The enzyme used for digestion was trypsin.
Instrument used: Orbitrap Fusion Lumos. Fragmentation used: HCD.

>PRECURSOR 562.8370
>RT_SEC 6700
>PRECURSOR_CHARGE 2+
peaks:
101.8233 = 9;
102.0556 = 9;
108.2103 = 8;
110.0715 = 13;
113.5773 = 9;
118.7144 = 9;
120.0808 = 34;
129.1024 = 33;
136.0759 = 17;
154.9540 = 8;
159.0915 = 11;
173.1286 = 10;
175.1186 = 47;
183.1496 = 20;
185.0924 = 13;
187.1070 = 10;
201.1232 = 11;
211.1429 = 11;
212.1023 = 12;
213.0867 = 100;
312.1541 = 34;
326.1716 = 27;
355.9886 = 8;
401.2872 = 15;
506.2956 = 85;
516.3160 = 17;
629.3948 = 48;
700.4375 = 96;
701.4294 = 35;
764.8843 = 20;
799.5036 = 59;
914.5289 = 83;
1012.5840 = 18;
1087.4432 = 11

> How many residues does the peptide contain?
Number of residues: 10.

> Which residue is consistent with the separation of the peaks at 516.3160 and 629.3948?
Gap: 113.0788 | Match: leucine or isoleucine (L/I) | Residue mass: 113.0841

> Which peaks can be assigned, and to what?
175.1186	y1
401.2872	y3
516.3160	y4
629.3948	y5
700.4375	y6
799.5036	y7
914.5289	y8
506.2956	y9^2
211.1429	b2
326.1716	b3
183.1496	a2
185.0924	internal-PN[Deamidated]-CO
213.0867	internal-PN[Deamidated]
312.1541	internal-PN[Deamidated]V

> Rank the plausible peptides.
{"LPN[Deamidated]VALDLLR": 0.99}

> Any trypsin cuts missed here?
The peptide contains none.

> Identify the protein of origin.
Myb-binding protein 1A (Mybbp1a, Q7TPV4), residues 262 to 271.

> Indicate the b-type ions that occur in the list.
b2 and b3.